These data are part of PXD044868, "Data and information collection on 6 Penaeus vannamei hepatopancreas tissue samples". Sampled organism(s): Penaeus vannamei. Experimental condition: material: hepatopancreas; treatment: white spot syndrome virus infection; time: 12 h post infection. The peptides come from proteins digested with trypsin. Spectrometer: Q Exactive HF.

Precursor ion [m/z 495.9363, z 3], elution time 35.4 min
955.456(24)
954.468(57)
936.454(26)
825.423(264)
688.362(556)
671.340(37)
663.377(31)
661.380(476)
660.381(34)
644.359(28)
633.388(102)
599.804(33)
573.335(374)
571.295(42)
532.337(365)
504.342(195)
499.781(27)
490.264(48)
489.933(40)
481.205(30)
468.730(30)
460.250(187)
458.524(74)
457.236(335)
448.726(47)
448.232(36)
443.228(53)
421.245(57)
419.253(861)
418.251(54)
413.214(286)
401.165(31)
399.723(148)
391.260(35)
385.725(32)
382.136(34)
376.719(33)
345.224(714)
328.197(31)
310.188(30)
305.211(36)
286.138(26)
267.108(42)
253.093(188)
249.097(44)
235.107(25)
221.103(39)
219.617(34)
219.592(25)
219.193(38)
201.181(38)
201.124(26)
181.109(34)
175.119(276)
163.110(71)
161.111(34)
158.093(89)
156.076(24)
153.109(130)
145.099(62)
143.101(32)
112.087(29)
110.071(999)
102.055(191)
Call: [+304.2054]-NLEHDLDGLR - 0.50; [+304.2054]-NLEHDIDGLR - 0.50
The I/L forms fit the peaks equally well.
Observed mass: 1484.787 Da
Annotated peaks (first sequence):
102.055,E immonium
110.071,H immonium
112.087,R-17 immonium
158.093,y1-17
175.119,y1
249.097,int. EH-18
253.093,int. HD
267.108,int. EH
286.138,int. LDG
305.211,tag ion
328.197,y3-17
345.224,y3
382.136,int. EHD
391.260,a1
399.723,b4^2
401.165,int. DLDG
413.214,y7^2
419.253,b1
443.228,y4-17
448.232,b5-18^2
448.726,b5-17^2
457.236,b5^2
460.250,y4
468.730,y8-18^2
481.205,int. HDLD
489.933,prec-18^3
490.264,prec-17^3
504.342,a2
532.337,b2
571.295,b7^2
573.335,y5
599.804,b8^2
633.388,a3
644.359,b3-17
661.380,b3
671.340,y6-17
688.362,y6
825.423,y7
936.454,y8-18
954.468,y8